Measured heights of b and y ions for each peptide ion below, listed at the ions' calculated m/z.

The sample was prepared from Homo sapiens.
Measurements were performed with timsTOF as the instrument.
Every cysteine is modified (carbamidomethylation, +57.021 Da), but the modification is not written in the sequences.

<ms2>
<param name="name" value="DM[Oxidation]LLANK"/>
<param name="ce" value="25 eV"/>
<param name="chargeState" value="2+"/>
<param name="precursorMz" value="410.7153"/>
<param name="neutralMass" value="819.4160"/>
<m_z>261.156 332.193 376.154 445.277 489.238 558.361 560.275</m_z>
<y>713 782 544 1000 832 683 317</y>
<ann>"y2" "y3" "b3" "y4" "b4" "y5" "b5"</ann>
</ms2>

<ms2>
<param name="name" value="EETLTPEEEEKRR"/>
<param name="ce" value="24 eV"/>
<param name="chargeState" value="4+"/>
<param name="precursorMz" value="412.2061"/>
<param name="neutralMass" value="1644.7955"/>
<m_z>359.204 360.140 423.725 473.224 488.246 536.773 574.272 587.297 588.358 643.839 717.400</m_z>
<y>114 409 291 257 662 1000 224 695 314 462 376</y>
<ann>"y5++" "b3" "y6++" "b4" "y7++" "y8++" "b5" "y9++" "y4" "y10++" "y5"</ann>
</ms2>

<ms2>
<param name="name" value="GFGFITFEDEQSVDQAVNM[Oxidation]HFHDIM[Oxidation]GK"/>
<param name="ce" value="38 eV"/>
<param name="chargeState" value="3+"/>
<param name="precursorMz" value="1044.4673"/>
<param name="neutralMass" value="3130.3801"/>
<m_z>351.170 409.187 464.254 522.271 574.255 579.281 623.319 631.276 716.329 770.387 780.358 837.872 887.406 899.430 930.922 1000.467 1014.457 1059.473 1116.986 1181.507 1208.531 1255.042 1261.545 1305.565 1362.107 1464.152</m_z>
<y>496 631 518 873 496 184 624 964 801 596 1000 525 546 163 454 468 496 383 582 496 709 496 411 972 433 433</y>
<ann>"y3" "b4" "y4" "b5" "y9++" "y5" "b6" "y10++" "y12++" "b7" "y13++" "y14++" "y15++" "b8" "y16++" "y8" "b9" "y18++" "y19++" "y20++" "b21++" "y21++" "y10" "y22++" "y23++" "y25++"</ann>
</ms2>

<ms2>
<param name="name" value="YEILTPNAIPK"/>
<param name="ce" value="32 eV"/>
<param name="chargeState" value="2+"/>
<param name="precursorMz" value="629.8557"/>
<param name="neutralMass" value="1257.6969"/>
<m_z>244.166 293.113 357.250 406.197 519.281 620.329 639.382 717.382 740.430 831.425 853.514 966.598 1095.641</m_z>
<y>143 161 268 318 414 482 707 307 1000 107 411 232 254</y>
<ann>"y2" "b2" "y3" "b3" "b4" "b5" "y6" "b6" "y7" "b7" "y8" "y9" "y10"</ann>
</ms2>